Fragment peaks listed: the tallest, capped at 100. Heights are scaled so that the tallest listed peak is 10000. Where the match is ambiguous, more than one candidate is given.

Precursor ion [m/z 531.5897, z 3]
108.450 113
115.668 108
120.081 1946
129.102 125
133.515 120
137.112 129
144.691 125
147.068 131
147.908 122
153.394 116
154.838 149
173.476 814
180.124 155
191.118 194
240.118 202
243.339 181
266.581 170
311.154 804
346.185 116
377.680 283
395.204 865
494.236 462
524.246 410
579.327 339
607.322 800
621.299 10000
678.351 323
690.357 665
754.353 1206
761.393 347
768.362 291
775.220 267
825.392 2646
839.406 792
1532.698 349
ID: GIHDAIM(+15.99)AFPEGYR (very high)
Modifications: oxidation on M7
Formula: C71H105N19O21S
Bonds covered: 7 of 13
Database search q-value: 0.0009
From protein: ATP-binding cassette sub-family B member 6 (ABCB6, Q9NP58)
Neutral mass: 1591.747 Da
Order not fixed by the main ion series: G1-A5, G12-R14
Ions assigned:
120.081  immonium F
311.154  y5++
377.680  b7++
395.204  y3
494.236  b5
524.246  y4
579.327  a6
607.322  b6
621.299  y5
690.357  b7-CH4SO
754.353  b7
761.393  b8-CH4SO
768.362  y6
825.392  b8
839.406  y7

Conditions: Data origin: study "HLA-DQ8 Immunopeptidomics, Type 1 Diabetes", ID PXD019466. The origin of the sample is Homo sapiens. Peptides presented by HLA-DQ8 were immunopurified from one EBV-transformed B lymphoblastoid cell line to identify linear, spliced and modified peptides. The design is a single sample split into HPLC fractions, with no comparison between conditions. Cells lysed, HLA-DQ purified with anti-DQ antibody (SPV-L3), peptides eluted with acetic acid, RP-HPLC fractionated, concatenated fractions analysed by nanoLC on Orbitrap Fusion, data-dependent acquisition. Sample details: material: B lymphoblastoid cells (EBV-transformed), HLA-DQ8 immunopurified peptides; extract: anti-HLA-DQ immunoaffinity, acid elution. The workflow contained no protease digestion step. Measured on Orbitrap Fusion.